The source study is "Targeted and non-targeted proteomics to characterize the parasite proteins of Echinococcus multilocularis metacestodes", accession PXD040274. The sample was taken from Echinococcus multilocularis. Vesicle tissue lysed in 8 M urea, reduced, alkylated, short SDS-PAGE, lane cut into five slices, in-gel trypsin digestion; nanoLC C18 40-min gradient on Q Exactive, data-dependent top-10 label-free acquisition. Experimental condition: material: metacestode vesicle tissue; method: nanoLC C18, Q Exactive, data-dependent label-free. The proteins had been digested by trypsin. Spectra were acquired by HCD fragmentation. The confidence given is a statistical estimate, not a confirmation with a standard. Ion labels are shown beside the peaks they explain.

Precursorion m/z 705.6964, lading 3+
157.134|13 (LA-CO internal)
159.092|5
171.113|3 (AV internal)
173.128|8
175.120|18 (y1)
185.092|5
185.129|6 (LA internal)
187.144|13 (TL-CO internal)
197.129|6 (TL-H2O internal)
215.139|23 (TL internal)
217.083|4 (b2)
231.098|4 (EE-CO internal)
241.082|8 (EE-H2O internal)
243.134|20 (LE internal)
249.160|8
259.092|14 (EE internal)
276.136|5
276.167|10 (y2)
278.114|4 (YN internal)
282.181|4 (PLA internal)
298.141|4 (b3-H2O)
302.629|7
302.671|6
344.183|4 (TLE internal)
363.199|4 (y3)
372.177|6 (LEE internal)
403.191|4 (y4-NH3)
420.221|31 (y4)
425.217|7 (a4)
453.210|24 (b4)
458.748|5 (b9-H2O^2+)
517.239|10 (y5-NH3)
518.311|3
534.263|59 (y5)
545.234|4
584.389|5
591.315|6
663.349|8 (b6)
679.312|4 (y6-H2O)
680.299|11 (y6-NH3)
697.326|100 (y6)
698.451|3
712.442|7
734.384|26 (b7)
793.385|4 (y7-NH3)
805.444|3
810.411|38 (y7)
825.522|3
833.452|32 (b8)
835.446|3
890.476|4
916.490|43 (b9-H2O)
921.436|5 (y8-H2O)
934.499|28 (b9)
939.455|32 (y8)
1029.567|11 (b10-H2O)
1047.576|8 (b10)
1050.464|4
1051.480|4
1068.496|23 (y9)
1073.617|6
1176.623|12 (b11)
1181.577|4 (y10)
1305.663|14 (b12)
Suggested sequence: DTVHPLAVTLEELYNGSTR
Chance of being right: 99%
Elemental formula: C92H147N25O32 | Theoretical neutral mass: 2114.0644 Da | Mass error: +1.4 ppm | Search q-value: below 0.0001 | From protein: DnaJ subfamily A (EmuJ_000101800, A0A087VYQ3) | Organism: Echinococcus multilocularis